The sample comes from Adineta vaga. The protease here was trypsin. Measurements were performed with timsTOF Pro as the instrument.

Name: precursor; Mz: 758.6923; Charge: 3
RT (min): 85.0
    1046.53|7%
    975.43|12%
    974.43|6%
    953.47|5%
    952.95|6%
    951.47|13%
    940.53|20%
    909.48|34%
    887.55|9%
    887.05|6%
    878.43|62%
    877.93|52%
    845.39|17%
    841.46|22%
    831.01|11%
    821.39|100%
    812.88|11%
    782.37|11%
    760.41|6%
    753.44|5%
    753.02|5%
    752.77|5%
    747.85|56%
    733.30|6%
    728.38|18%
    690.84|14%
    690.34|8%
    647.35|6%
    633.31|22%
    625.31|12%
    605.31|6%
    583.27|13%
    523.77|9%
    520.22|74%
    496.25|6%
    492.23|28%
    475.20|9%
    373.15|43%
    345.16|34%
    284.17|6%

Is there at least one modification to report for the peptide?
Yes. The peptide carries the following: cyclisation to pyroglutamate on the N-terminus.

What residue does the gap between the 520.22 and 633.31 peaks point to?
The gap comes to 113.09. The residue that fits is leucine or isoleucine (L/I), residue mass 113.08.

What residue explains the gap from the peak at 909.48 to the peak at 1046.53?
Here the gap is 137.05, a match for histidine (H) with its residue mass of 137.06.

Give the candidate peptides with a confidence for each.
(-17.03)-QNFFLFDMTTHPLNDSVHK 99%

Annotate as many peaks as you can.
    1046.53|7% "y9"
    975.43|12% "none"
    974.43|6% "none"
    953.47|5% "none"
    952.95|6% "none"
    951.47|13% "y16^2"
    940.53|20% "none"
    909.48|34% "y8"
    887.55|9% "none"
    887.05|6% "none"
    878.43|62% "y15^2 13C"
    877.93|52% "y15^2"
    845.39|17% "b14^2"
    841.46|22% "none"
    831.01|11% "none"
    821.39|100% "y14^2"
    812.88|11% "y14-NH3^2"
    782.37|11% "none"
    760.41|6% "none"
    753.44|5% "none"
    753.02|5% "prec-NH3^3"
    752.77|5% "none"
    747.85|56% "y13^2"
    733.30|6% "none"
    728.38|18% "none"
    690.84|14% "none"
    690.34|8% "y12^2"
    647.35|6% "none"
    633.31|22% "b5"
    625.31|12% "none"
    605.31|6% "a5"
    583.27|13% "none"
    523.77|9% "y9^2"
    520.22|74% "b4"
    496.25|6% "none"
    492.23|28% "a4"
    475.20|9% "none"
    373.15|43% "b3"
    345.16|34% "a3"
    284.17|6% "y2"

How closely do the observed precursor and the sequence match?
From the calculated m/z, 758.6931, an error of -1.1 ppm follows.

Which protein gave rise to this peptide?
Golgi phosphoprotein 3 (EDS130_LOCUS18660, A0A814M739, Adineta ricciae), residues 188 to 206; number of other genes with the same peptide: 1.

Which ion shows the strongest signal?
m/z 821.39, ion y14^2, the last 14 residues (FDMTTHPLNDSVHK), charge 2+.

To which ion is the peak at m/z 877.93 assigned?
The peak at m/z 877.93 comes from y15^2, that is, the last 15 residues (LFDMTTHPLNDSVHK), charge 2+.